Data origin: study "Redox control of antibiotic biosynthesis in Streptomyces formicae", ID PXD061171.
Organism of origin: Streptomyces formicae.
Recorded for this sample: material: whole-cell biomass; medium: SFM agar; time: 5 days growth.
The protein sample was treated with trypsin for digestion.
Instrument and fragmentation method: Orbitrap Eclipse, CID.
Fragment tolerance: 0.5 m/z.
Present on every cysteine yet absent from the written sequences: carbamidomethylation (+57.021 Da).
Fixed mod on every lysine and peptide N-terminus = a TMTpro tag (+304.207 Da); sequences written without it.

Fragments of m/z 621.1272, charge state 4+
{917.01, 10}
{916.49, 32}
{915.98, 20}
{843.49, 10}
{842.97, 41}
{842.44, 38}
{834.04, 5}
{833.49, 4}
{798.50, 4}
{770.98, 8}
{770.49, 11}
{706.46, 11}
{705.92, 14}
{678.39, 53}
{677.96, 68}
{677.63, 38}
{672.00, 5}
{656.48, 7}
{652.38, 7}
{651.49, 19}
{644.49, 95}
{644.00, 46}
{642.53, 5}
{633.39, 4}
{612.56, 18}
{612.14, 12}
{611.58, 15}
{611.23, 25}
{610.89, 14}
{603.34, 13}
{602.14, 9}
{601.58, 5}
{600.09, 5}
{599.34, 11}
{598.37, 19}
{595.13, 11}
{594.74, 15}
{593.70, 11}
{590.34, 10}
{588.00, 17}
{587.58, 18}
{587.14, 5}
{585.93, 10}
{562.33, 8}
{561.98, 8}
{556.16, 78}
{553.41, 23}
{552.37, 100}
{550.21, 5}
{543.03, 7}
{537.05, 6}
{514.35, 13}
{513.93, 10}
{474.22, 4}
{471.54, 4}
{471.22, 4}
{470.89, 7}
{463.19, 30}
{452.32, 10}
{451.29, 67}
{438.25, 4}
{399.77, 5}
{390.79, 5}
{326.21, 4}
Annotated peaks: 451.29 y1, 552.37 y2, 651.49 y3, 326.21 y3++, 798.50 y4, 399.77 y4++, 585.93 y8++, 642.53 y9++, 543.03 b4++, 600.09 b5++, 656.48 b6++, 705.92 b7++, 770.49 b8++, 842.97 b10++, 916.49 b11++, 452.32 y1 isotope, 553.41 y2 isotope, 652.38 y3 isotope
Peptide: KYIANLVESGFVTK, 99%
Mods: only the fixed ones
Molecular formula: C97[13C]21H192N20[15N]6O30
Calculated monoisotopic mass: 2480.4824 Da
Precursor error: -1.1 ppm
Cleavages seen: 9 of 13
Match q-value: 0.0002
Protein's organism: Streptomyces formicae
Observed mass: 2480.480 Da
Order not fixed by the main ion series: K1-A4, S9-G10